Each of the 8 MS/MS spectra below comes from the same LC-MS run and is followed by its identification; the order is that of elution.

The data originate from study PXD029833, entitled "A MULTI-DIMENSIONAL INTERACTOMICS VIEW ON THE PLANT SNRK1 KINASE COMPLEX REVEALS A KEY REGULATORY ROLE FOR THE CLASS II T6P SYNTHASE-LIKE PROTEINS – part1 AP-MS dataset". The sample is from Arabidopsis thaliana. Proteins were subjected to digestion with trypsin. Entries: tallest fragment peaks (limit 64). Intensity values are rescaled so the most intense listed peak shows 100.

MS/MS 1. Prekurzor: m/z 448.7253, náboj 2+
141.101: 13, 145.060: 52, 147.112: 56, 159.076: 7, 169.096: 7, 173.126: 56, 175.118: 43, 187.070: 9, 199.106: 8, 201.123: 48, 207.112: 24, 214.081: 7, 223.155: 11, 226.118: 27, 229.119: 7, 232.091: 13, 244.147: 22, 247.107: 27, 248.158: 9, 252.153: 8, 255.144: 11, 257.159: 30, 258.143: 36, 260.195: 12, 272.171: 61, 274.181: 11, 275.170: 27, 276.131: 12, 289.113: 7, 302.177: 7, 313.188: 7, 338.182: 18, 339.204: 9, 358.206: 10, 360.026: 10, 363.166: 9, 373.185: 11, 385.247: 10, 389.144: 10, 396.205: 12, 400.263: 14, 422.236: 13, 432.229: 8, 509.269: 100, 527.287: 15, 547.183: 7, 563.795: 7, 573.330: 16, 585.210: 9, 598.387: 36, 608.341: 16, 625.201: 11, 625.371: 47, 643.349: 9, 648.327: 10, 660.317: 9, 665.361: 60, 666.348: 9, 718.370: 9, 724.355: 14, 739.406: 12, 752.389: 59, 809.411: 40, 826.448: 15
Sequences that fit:
1) SGSGVSFQK [99%]
PTMs: none; Peptide ends: one end was not made by the enzyme
Peak labels:
141.101: 13 <none>, 145.060: 52 <b2>, 147.112: 56 <y1>, 159.076: 7 <none>, 169.096: 7 <none>, 173.126: 56 <none>, 175.118: 43 <none>, 187.070: 9 <none>, 199.106: 8 <none>, 201.123: 48 <none>, 207.112: 24 <none>, 214.081: 7 <b3-18>, 223.155: 11 <none>, 226.118: 27 <none>, 229.119: 7 <none>, 232.091: 13 <b3>, 244.147: 22 <none>, 247.107: 27 <none>, 248.158: 9 <none>, 252.153: 8 <none>, 255.144: 11 <none>, 257.159: 30 <y2-18>, 258.143: 36 <y2-17>, 260.195: 12 <none>, 272.171: 61 <none>, 274.181: 11 <none>, 275.170: 27 <y2>, 276.131: 12 <none>, 289.113: 7 <b4>, 302.177: 7 <none>, 313.188: 7 <none>, 338.182: 18 <none>, 339.204: 9 <none>, 358.206: 10 <none>, 360.026: 10 <none>, 363.166: 9 <int. SFQ>, 373.185: 11 <none>, 385.247: 10 <none>, 389.144: 10 <none>, 396.205: 12 <y8-18^2>, 400.263: 14 <none>, 422.236: 13 <y3>, 432.229: 8 <none>, 509.269: 100 <y4>, 527.287: 15 <none>, 547.183: 7 <none>, 563.795: 7 <none>, 573.330: 16 <none>, 585.210: 9 <none>, 598.387: 36 <none>, 608.341: 16 <y5>, 625.201: 11 <none>, 625.371: 47 <none>, 643.349: 9 <none>, 648.327: 10 <y6-17>, 660.317: 9 <none>, 665.361: 60 <y6>, 666.348: 9 <none>, 718.370: 9 <none>, 724.355: 14 <none>, 739.406: 12 <none>, 752.389: 59 <y7>, 809.411: 40 <y8>, 826.448: 15 <none>

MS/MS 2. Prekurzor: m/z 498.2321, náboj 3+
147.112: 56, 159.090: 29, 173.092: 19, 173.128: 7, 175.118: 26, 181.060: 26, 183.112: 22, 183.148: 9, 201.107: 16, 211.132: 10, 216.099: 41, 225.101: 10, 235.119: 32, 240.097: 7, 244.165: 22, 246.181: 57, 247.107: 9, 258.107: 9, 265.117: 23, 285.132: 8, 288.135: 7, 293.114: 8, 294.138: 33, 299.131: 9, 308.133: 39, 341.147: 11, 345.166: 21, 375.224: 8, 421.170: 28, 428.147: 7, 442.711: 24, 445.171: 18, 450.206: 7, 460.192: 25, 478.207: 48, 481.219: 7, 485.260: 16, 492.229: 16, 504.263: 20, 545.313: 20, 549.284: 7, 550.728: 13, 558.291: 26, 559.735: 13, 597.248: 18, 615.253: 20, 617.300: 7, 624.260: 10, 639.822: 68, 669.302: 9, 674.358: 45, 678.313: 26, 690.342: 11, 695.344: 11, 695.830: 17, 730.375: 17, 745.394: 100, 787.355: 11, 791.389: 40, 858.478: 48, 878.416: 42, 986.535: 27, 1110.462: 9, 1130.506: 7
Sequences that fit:
1) HPQN[Deamidated]HSTWEEVK [99%]
PTMs: deamidation on N4
Peak labels:
147.112: 56 <y1>, 159.090: 29 <immonium W>, 173.092: 19 <none>, 173.128: 7 <none>, 175.118: 26 <none>, 181.060: 26 <none>, 183.112: 22 <none>, 183.148: 9 <none>, 201.107: 16 <none>, 211.132: 10 <none>, 216.099: 41 <none>, 225.101: 10 <none>, 235.119: 32 <b2>, 240.097: 7 <none>, 244.165: 22 <none>, 246.181: 57 <y2>, 247.107: 9 <none>, 258.107: 9 <none>, 265.117: 23 <none>, 285.132: 8 <none>, 288.135: 7 <int. TW>, 293.114: 8 <none>, 294.138: 33 <none>, 299.131: 9 <b5-18^2>, 308.133: 39 <b5^2>, 341.147: 11 <int. PQN[Deamidated]>, 345.166: 21 <b3-18>, 375.224: 8 <y3>, 421.170: 28 <none>, 428.147: 7 <none>, 442.711: 24 <none>, 445.171: 18 <int. WEE>, 450.206: 7 <a4>, 460.192: 25 <b4-18>, 478.207: 48 <b4>, 481.219: 7 <none>, 485.260: 16 <none>, 492.229: 16 <parent-18^3>, 504.263: 20 <y4>, 545.313: 20 <none>, 549.284: 7 <none>, 550.728: 13 <b9-18^2>, 558.291: 26 <none>, 559.735: 13 <b9^2>, 597.248: 18 <b5-18>, 615.253: 20 <b5>, 617.300: 7 <none>, 624.260: 10 <b10^2>, 639.822: 68 <none>, 669.302: 9 <y11-18^2>, 674.358: 45 <none>, 678.313: 26 <y11^2>, 690.342: 11 <y5>, 695.344: 11 <none>, 695.830: 17 <none>, 730.375: 17 <none>, 745.394: 100 <none>, 787.355: 11 <none>, 791.389: 40 <y6>, 858.478: 48 <none>, 878.416: 42 <y7>, 986.535: 27 <none>, 1110.462: 9 <none>, 1130.506: 7 <y9>

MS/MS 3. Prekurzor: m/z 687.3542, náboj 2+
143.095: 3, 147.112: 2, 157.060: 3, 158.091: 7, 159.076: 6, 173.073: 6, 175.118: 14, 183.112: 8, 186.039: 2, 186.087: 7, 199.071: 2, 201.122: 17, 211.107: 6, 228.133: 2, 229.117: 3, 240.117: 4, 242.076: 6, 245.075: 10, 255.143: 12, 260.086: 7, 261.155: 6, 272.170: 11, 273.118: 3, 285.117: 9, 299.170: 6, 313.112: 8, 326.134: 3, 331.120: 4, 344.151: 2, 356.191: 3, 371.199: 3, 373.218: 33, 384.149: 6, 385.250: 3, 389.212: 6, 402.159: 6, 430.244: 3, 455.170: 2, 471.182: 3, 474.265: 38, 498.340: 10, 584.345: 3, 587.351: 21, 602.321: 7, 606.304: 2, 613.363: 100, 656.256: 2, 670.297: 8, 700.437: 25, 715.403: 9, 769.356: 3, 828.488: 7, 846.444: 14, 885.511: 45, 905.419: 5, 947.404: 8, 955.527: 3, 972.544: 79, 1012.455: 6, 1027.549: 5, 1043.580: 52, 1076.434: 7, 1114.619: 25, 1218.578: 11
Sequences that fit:
1) GN[Deamidated]SAASGQLLTPTR [98%]
PTMs: deamidation on N2
Peak labels:
143.095: 3 <none>, 147.112: 2 <none>, 157.060: 3 <none>, 158.091: 7 <y1-17>, 159.076: 6 <int. SA>, 173.073: 6 <none>, 175.118: 14 <y1>, 183.112: 8 <none>, 186.039: 2 <none>, 186.087: 7 <int. GQ>, 199.071: 2 <none>, 201.122: 17 <none>, 211.107: 6 <none>, 228.133: 2 <none>, 229.117: 3 <none>, 240.117: 4 <none>, 242.076: 6 <b3-18>, 245.075: 10 <none>, 255.143: 12 <none>, 260.086: 7 <b3>, 261.155: 6 <none>, 272.170: 11 <none>, 273.118: 3 <int. SGQ>, 285.117: 9 <none>, 299.170: 6 <int. GQL>, 313.112: 8 <b4-18>, 326.134: 3 <none>, 331.120: 4 <b4>, 344.151: 2 <none>, 356.191: 3 <y3-17>, 371.199: 3 <none>, 373.218: 33 <y3>, 384.149: 6 <b5-18>, 385.250: 3 <none>, 389.212: 6 <none>, 402.159: 6 <b5>, 430.244: 3 <none>, 455.170: 2 <none>, 471.182: 3 <b6-18>, 474.265: 38 <y4>, 498.340: 10 <none>, 584.345: 3 <none>, 587.351: 21 <y5>, 602.321: 7 <none>, 606.304: 2 <none>, 613.363: 100 <none>, 656.256: 2 <b8-18>, 670.297: 8 <none>, 700.437: 25 <y6>, 715.403: 9 <none>, 769.356: 3 <none>, 828.488: 7 <y7>, 846.444: 14 <none>, 885.511: 45 <y8>, 905.419: 5 <none>, 947.404: 8 <none>, 955.527: 3 <y9-17>, 972.544: 79 <y9>, 1012.455: 6 <none>, 1027.549: 5 <none>, 1043.580: 52 <y10>, 1076.434: 7 <none>, 1114.619: 25 <y11>, 1218.578: 11 <none>

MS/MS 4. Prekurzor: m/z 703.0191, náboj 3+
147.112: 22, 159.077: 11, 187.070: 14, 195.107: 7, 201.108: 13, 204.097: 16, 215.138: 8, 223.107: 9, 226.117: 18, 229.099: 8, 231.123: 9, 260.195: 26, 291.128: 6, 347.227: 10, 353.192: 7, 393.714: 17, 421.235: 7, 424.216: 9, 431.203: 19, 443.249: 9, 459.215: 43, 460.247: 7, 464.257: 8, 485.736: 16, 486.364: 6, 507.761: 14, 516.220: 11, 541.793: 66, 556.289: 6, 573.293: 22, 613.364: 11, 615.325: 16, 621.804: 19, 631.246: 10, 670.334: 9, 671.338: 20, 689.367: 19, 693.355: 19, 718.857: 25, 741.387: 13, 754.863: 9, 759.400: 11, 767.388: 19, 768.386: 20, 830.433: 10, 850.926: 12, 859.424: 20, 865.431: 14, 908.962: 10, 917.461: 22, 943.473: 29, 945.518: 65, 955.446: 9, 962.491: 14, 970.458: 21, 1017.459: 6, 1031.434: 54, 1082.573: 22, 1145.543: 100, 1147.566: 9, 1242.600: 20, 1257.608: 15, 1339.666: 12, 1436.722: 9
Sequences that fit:
1) KHPTPQPMPMPPPPPSVSAN [99%]
PTMs: none; Peptide ends: one end was not made by the enzyme
Peak labels:
147.112: 22 <none>, 159.077: 11 <int. SA>, 187.070: 14 <y2-17>, 195.107: 7 <none>, 201.108: 13 <none>, 204.097: 16 <y2>, 215.138: 8 <none>, 223.107: 9 <none>, 226.117: 18 <int. PQ>, 229.099: 8 <int. PM>, 231.123: 9 <none>, 260.195: 26 <none>, 291.128: 6 <y3>, 347.227: 10 <none>, 353.192: 7 <none>, 393.714: 17 <b7^2>, 421.235: 7 <none>, 424.216: 9 <int. PTPQ>, 431.203: 19 <none>, 443.249: 9 <none>, 459.215: 43 <y5-18>, 460.247: 7 <none>, 464.257: 8 <b4>, 485.736: 16 <none>, 486.364: 6 <none>, 507.761: 14 <b9^2>, 516.220: 11 <none>, 541.793: 66 <none>, 556.289: 6 <none>, 573.293: 22 <none>, 613.364: 11 <none>, 615.325: 16 <none>, 621.804: 19 <b11^2>, 631.246: 10 <none>, 670.334: 9 <b12^2>, 671.338: 20 <y7>, 689.367: 19 <b6>, 693.355: 19 <none>, 718.857: 25 <b13^2>, 741.387: 13 <none>, 754.863: 9 <none>, 759.400: 11 <none>, 767.388: 19 <b14^2>, 768.386: 20 <y8>, 830.433: 10 <none>, 850.926: 12 <b16-17^2>, 859.424: 20 <b16^2>, 865.431: 14 <y9>, 908.962: 10 <b17^2>, 917.461: 22 <b8>, 943.473: 29 <b18-18^2>, 945.518: 65 <none>, 955.446: 9 <none>, 962.491: 14 <y10>, 970.458: 21 <none>, 1017.459: 6 <none>, 1031.434: 54 <none>, 1082.573: 22 <none>, 1145.543: 100 <b10>, 1147.566: 9 <none>, 1242.600: 20 <b11>, 1257.608: 15 <none>, 1339.666: 12 <b12>, 1436.722: 9 <b13>

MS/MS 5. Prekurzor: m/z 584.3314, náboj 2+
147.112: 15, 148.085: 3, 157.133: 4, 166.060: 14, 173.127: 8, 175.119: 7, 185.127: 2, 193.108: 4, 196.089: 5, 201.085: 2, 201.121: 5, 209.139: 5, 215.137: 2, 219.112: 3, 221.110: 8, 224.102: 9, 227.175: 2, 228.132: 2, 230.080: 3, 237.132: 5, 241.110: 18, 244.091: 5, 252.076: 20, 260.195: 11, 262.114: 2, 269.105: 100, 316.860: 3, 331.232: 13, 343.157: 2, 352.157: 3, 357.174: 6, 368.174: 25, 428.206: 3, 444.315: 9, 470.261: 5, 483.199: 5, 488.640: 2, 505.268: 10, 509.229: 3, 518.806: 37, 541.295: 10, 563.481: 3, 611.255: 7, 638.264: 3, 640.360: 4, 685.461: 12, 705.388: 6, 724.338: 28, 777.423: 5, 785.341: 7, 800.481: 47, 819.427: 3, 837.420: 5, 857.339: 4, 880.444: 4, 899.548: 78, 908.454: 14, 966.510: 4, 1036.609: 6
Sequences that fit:
1) MHVDGALLALK [99%]
PTMs: none; Source protein: UBP1-associated protein 2C (UBA2C, Q9LKA4); Location: 124-134; Peptide ends: one end was not made by the enzyme
Peak labels:
147.112: 15 <y1>, 148.085: 3 <none>, 157.133: 4 <int. AL-28>, 166.060: 14 <none>, 173.127: 8 <none>, 175.119: 7 <none>, 185.127: 2 <int. AL>, 193.108: 4 <none>, 196.089: 5 <none>, 201.085: 2 <none>, 201.121: 5 <none>, 209.139: 5 <int. HV-28>, 215.137: 2 <none>, 219.112: 3 <none>, 221.110: 8 <none>, 224.102: 9 <none>, 227.175: 2 <int. LL>, 228.132: 2 <none>, 230.080: 3 <none>, 237.132: 5 <int. HV>, 241.110: 18 <a2>, 244.091: 5 <int. DGA>, 252.076: 20 <none>, 260.195: 11 <y2>, 262.114: 2 <none>, 269.105: 100 <b2>, 316.860: 3 <none>, 331.232: 13 <y3>, 343.157: 2 <int. VDGA>, 352.157: 3 <int. HVD>, 357.174: 6 <int. DGAL>, 368.174: 25 <b3>, 428.206: 3 <none>, 444.315: 9 <y4>, 470.261: 5 <none>, 483.199: 5 <b4>, 488.640: 2 <none>, 505.268: 10 <none>, 509.229: 3 <none>, 518.806: 37 <y10^2>, 541.295: 10 <none>, 563.481: 3 <none>, 611.255: 7 <b6>, 638.264: 3 <none>, 640.360: 4 <none>, 685.461: 12 <y7>, 705.388: 6 <none>, 724.338: 28 <b7>, 777.423: 5 <none>, 785.341: 7 <none>, 800.481: 47 <y8>, 819.427: 3 <none>, 837.420: 5 <b8>, 857.339: 4 <none>, 880.444: 4 <none>, 899.548: 78 <y9>, 908.454: 14 <b9>, 966.510: 4 <none>, 1036.609: 6 <y10>

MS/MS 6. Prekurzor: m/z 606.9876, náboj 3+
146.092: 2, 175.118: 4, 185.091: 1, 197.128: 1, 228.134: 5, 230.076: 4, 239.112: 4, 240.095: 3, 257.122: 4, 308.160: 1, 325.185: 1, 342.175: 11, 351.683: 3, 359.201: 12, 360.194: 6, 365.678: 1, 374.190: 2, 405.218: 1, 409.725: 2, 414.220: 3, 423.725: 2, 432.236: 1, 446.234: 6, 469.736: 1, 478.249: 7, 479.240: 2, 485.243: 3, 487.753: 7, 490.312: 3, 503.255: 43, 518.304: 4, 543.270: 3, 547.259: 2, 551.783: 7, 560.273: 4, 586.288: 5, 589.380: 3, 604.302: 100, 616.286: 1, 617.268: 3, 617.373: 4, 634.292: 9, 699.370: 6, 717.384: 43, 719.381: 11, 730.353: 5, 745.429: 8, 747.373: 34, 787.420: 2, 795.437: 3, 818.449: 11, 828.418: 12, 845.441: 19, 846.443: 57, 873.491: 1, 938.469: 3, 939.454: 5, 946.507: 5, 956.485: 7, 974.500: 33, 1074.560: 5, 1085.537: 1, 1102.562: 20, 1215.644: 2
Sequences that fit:
1) NDFR[Methyl]SIVQQLTGSPSR [85%]
2) anything else [15%]
PTMs: methylation on R4
Peak labels:
146.092: 2 <none>, 175.118: 4 <y1>, 185.091: 1 <int. SP>, 197.128: 1 <none>, 228.134: 5 <int. VQ>, 230.076: 4 <b2>, 239.112: 4 <none>, 240.095: 3 <none>, 257.122: 4 <int. QQ>, 308.160: 1 <none>, 325.185: 1 <none>, 342.175: 11 <y3-17>, 351.683: 3 <none>, 359.201: 12 <y3>, 360.194: 6 <none>, 365.678: 1 <b6-17^2>, 374.190: 2 <b6^2>, 405.218: 1 <none>, 409.725: 2 <none>, 414.220: 3 <y8-18^2>, 423.725: 2 <b7^2>, 432.236: 1 <none>, 446.234: 6 <y4>, 469.736: 1 <none>, 478.249: 7 <y9-18^2>, 479.240: 2 <b8-17^2>, 485.243: 3 <y5-18>, 487.753: 7 <b8^2>, 490.312: 3 <none>, 503.255: 43 <y5>, 518.304: 4 <int. FR[Methyl]SI>, 543.270: 3 <b9-17^2>, 547.259: 2 <b4>, 551.783: 7 <b9^2>, 560.273: 4 <none>, 586.288: 5 <y6-18>, 589.380: 3 <none>, 604.302: 100 <y6>, 616.286: 1 <b5-18>, 617.268: 3 <b5-17>, 617.373: 4 <none>, 634.292: 9 <b5>, 699.370: 6 <y7-18>, 717.384: 43 <y7>, 719.381: 11 <a6>, 730.353: 5 <b6-17>, 745.429: 8 <none>, 747.373: 34 <b6>, 787.420: 2 <none>, 795.437: 3 <y14^2>, 818.449: 11 <a7>, 828.418: 12 <y8-17>, 845.441: 19 <y8>, 846.443: 57 <b7>, 873.491: 1 <none>, 938.469: 3 <none>, 939.454: 5 <none>, 946.507: 5 <a8>, 956.485: 7 <b8-18>, 974.500: 33 <b8>, 1074.560: 5 <a9>, 1085.537: 1 <b9-17>, 1102.562: 20 <b9>, 1215.644: 2 <b10>

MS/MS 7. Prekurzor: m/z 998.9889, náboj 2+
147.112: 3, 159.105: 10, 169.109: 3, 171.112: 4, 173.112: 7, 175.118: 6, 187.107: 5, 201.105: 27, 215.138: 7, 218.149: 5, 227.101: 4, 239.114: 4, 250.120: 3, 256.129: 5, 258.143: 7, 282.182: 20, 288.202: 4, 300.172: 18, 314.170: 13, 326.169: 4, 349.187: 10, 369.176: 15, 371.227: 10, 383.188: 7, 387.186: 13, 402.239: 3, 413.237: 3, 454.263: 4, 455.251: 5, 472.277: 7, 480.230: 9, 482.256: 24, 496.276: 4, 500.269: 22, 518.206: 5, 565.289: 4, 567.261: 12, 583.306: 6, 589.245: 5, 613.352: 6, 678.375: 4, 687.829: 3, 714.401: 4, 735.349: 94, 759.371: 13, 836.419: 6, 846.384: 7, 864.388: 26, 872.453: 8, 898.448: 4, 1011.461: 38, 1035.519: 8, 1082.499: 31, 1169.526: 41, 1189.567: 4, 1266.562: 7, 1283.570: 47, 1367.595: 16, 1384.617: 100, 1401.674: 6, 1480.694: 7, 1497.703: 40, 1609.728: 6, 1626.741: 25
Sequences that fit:
1) LSVAEITNSAFEPASMMAK [99%]
PTMs: none; Peptide ends: one end was not made by the enzyme
Peak labels:
147.112: 3 <y1>, 159.105: 10 <none>, 169.109: 3 <none>, 171.112: 4 <int. VA>, 173.112: 7 <none>, 175.118: 6 <none>, 187.107: 5 <int. SV>, 201.105: 27 <none>, 215.138: 7 <int. IT>, 218.149: 5 <y2>, 227.101: 4 <int. EP>, 239.114: 4 <none>, 250.120: 3 <none>, 256.129: 5 <int. PAS>, 258.143: 7 <int. SVA>, 282.182: 20 <b3-18>, 288.202: 4 <none>, 300.172: 18 <none>, 314.170: 13 <int. AEI>, 326.169: 4 <none>, 349.187: 10 <y3>, 369.176: 15 <none>, 371.227: 10 <b4>, 383.188: 7 <none>, 387.186: 13 <int. SVAE>, 402.239: 3 <none>, 413.237: 3 <int. VAEI>, 454.263: 4 <none>, 455.251: 5 <none>, 472.277: 7 <a5>, 480.230: 9 <y4>, 482.256: 24 <b5-18>, 496.276: 4 <none>, 500.269: 22 <b5>, 518.206: 5 <int. PASMM>, 565.289: 4 <none>, 567.261: 12 <y5>, 583.306: 6 <none>, 589.245: 5 <int. PASMMA>, 613.352: 6 <b6>, 678.375: 4 <none>, 687.829: 3 <none>, 714.401: 4 <b7>, 735.349: 94 <y7>, 759.371: 13 <none>, 836.419: 6 <none>, 846.384: 7 <y8-18>, 864.388: 26 <y8>, 872.453: 8 <none>, 898.448: 4 <b9-17>, 1011.461: 38 <y9>, 1035.519: 8 <none>, 1082.499: 31 <y10>, 1169.526: 41 <y11>, 1189.567: 4 <none>, 1266.562: 7 <none>, 1283.570: 47 <y12>, 1367.595: 16 <y13-17>, 1384.617: 100 <y13>, 1401.674: 6 <none>, 1480.694: 7 <none>, 1497.703: 40 <y14>, 1609.728: 6 <y15-17>, 1626.741: 25 <y15>

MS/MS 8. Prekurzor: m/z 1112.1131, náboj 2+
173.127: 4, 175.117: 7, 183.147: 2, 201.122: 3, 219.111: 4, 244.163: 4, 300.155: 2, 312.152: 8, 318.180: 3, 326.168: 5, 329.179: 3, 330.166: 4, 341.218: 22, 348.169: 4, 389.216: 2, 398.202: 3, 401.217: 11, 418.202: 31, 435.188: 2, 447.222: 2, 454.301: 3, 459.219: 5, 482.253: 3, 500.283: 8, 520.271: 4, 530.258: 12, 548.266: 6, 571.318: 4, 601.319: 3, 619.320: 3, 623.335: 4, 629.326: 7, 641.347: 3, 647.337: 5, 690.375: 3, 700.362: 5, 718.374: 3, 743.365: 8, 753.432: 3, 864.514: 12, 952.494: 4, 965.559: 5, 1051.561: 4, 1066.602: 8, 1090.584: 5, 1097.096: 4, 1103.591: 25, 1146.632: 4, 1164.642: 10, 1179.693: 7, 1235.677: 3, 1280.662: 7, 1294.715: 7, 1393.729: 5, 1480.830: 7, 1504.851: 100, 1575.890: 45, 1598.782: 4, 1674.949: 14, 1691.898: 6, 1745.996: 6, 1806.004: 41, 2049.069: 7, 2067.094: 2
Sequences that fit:
1) ESIFAVAPLDLTTPVDVLPPK at M+1 [90%]
PTMs: none
Peak labels:
173.127: 4 <int. SI-28>, 175.117: 7 <none>, 183.147: 2 <none>, 201.122: 3 <int. SI>, 219.111: 4 <int. FA>, 244.163: 4 <y2>, 300.155: 2 <int. TTP>, 312.152: 8 <b3-18>, 318.180: 3 <int. FAV>, 326.168: 5 <int. PLD>, 329.179: 3 <none>, 330.166: 4 <b3>, 341.218: 22 <y3>, 348.169: 4 <none>, 389.216: 2 <int. FAVA>, 398.202: 3 <none>, 401.217: 11 <none>, 418.202: 31 <none>, 435.188: 2 <none>, 447.222: 2 <none>, 454.301: 3 <y4>, 459.219: 5 <b4-18>, 482.253: 3 <none>, 500.283: 8 <none>, 520.271: 4 <a5>, 530.258: 12 <b5-18>, 548.266: 6 <b5>, 571.318: 4 <none>, 601.319: 3 <none>, 619.320: 3 <none>, 623.335: 4 <none>, 629.326: 7 <b6-18>, 641.347: 3 <int. PLDLTT>, 647.337: 5 <b6>, 690.375: 3 <a7>, 700.362: 5 <b7-18>, 718.374: 3 <b7>, 743.365: 8 <none>, 753.432: 3 <none>, 864.514: 12 <y8>, 952.494: 4 <none>, 965.559: 5 <y9>, 1051.561: 4 <none>, 1066.602: 8 <y10>, 1090.584: 5 <none>, 1097.096: 4 <none>, 1103.591: 25 <none>, 1146.632: 4 <none>, 1164.642: 10 <none>, 1179.693: 7 <y11>, 1235.677: 3 <none>, 1280.662: 7 <none>, 1294.715: 7 <y12>, 1393.729: 5 <none>, 1480.830: 7 <none>, 1504.851: 100 <y14>, 1575.890: 45 <y15>, 1598.782: 4 <none>, 1674.949: 14 <y16>, 1691.898: 6 <none>, 1745.996: 6 <y17>, 1806.004: 41 <none>, 2049.069: 7 <none>, 2067.094: 2 <none>